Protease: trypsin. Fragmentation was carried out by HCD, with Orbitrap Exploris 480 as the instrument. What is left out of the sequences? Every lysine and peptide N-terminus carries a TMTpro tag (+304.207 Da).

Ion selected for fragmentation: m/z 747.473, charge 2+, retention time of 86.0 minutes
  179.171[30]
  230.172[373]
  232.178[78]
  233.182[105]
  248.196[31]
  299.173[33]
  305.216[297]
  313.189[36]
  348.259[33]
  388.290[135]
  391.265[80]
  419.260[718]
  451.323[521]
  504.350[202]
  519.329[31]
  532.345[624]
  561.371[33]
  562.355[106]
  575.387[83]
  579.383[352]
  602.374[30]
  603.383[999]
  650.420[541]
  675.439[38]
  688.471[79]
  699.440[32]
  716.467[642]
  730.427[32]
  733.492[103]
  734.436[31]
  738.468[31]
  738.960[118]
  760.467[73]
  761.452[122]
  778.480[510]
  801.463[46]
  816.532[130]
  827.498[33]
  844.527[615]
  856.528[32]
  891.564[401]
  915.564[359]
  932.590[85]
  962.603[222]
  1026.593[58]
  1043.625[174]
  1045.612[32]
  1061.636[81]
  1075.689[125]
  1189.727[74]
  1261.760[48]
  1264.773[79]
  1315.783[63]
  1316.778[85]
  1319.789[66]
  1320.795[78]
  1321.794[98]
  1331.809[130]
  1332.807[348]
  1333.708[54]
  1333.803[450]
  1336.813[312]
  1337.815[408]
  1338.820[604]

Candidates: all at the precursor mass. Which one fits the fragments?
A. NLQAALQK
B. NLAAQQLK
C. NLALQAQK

(C)
Per candidate, the matched b and y ions number 8 for A, 8 for B and 14 for C.

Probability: 99%
Assigned peaks: 451.323 = y1, 579.383 = y2, 650.420 = y3, 778.480 = y4, 891.564 = y5, 962.603 = y6, 1075.689 = y7, 419.260 = b1, 532.345 = b2, 603.383 = b3, 716.467 = b4, 844.527 = b5, 915.564 = b6, 1043.625 = b7, 561.371 = y2-H2O, 562.355 = y2-NH3, 760.467 = y4-H2O, 761.452 = y4-NH3, 699.440 = b4-NH3, 827.498 = b5-NH3, 1026.593 = b7-NH3, 391.265 = a1, 504.350 = a2, 575.387 = a3, 688.471 = a4, 816.532 = a5, 738.468 = prec-H2O++, 738.960 = prec-NH3++, 313.189 = internal ALQ, 305.216 = whole tag